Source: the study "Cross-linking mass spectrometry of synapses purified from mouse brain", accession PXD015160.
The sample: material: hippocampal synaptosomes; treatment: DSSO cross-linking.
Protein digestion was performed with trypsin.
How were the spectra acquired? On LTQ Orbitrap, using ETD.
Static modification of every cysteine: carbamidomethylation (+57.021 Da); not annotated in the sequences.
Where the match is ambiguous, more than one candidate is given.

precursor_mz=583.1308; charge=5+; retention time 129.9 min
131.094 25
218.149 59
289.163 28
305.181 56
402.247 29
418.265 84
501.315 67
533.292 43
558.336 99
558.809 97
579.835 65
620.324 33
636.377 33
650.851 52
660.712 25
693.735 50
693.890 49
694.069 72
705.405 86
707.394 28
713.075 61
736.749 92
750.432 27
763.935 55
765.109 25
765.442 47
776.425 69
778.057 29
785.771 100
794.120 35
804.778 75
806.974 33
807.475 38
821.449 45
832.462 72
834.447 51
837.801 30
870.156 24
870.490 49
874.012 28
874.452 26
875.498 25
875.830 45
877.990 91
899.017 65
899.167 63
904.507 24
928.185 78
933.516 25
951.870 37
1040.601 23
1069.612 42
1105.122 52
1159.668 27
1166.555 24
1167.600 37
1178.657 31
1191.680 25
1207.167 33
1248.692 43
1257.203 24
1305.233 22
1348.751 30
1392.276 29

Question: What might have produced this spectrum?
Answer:
- ISSLDSRRPSSPLIDIKPVEFGVLSAK (near certain, 99%)

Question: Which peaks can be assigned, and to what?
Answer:
mz,ion
131.094,z1
218.149,c2
289.163,z3
305.181,c3
402.247,z4
418.265,c4
501.315,z5
533.292,c5
558.336,z6
558.809,c10++
579.835,z11++
620.324,c6
636.377,z12++
650.851,c12++
660.712,c18+++
693.735,c19+++
693.890,z13++
694.069,c19+++ isotope
705.405,z7
707.394,c13++
713.075,z20+++
736.749,c20+++
750.432,z14++
763.935,c14++
765.109,z21+++
765.442,z21+++ isotope
776.425,c7
785.771,c21+++
794.120,z22+++
804.778,c22+++
806.974,z15++
807.475,z15++ isotope
821.449,c15++
832.462,z23+++
834.447,z8
837.801,c23+++
870.156,z24+++
870.490,z24+++ isotope
875.498,c24+++
875.830,c24+++ isotope
877.990,c16++
899.017,z17++
899.167,z25+++
904.507,c25+++
928.185,c26+++
933.516,z9
1159.668,z11+H

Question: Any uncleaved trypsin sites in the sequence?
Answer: The missed-cleavage count is 1, with no cut after R7.

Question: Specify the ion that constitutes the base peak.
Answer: The peak at m/z 785.771 is c21+++: the first 21 residues (ISSLDSRRPSSPLIDIKPVEF), charge 3+.